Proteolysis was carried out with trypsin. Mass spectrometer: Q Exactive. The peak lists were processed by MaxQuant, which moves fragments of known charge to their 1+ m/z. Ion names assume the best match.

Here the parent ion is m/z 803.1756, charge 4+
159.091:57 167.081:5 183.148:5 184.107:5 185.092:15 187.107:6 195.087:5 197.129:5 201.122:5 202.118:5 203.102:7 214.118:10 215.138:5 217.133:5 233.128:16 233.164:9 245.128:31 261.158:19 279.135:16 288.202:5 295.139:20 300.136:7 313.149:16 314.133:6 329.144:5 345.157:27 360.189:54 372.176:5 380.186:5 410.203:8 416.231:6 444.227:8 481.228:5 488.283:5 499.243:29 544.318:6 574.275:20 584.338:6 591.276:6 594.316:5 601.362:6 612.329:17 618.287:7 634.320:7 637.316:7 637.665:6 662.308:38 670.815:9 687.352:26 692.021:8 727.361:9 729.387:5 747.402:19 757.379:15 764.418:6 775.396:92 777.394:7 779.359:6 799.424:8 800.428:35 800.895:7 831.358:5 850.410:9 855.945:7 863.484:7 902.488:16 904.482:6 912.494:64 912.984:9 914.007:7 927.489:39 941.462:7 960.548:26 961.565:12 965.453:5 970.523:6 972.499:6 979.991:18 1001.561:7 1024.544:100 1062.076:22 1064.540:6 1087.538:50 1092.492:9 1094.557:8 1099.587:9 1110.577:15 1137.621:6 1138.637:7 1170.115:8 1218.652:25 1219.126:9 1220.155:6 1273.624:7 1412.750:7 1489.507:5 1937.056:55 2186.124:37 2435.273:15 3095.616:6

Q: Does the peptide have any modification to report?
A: Yes. Reportable: oxidation on M28.

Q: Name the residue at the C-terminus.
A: Residue: leucine or isoleucine (L/I).

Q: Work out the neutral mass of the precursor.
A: The calculation (m/z − 1.00728) × 4 returns 3208.673 Da.

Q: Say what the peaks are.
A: 159.091 Imm-W, 167.081 internal-PS-18, 185.092 internal-PS, 187.107 internal-SV, 195.087 internal-GH, 197.129 internal-PV, 203.102 internal-TT, 215.138 y2-64, 233.128 a2, 279.135 y2, 295.139 internal-PSQ-18, 313.149 internal-PSQ, 329.144 internal-PSGS, 380.186 y3, 481.228 y4, 544.318 internal-PPVLH, 591.276 b6, 618.287 y5, 662.308 b7, 729.387 b20^3, 747.402 a8, 757.379 b8-18, 775.396 b8, 855.945 y15^2, 912.494 y16^2, 927.489 y8, 941.462 b10-18, 960.548 y9-64, 972.499 b18^2, 1024.544 y9, 1062.076 y18^2, 1087.538 b11, 1137.621 y10, 1273.624 b12, 1937.056 y17, 2186.124 b20, 2435.273 y21

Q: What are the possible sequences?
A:
- YPSGSVALPSQWLLIGHHELPPVLHTTM(+15.99)L: 99%

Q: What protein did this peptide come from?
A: Serine/threonine-protein kinase/endoribonuclease IRE2 (ERN2, Q76MJ5), residues 346 to 374.

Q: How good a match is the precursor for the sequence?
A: Against the calculated m/z of 803.1759, the error is -0.3 ppm.

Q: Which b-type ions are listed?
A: b6, b7, b8, b11, b12, b18 and b20.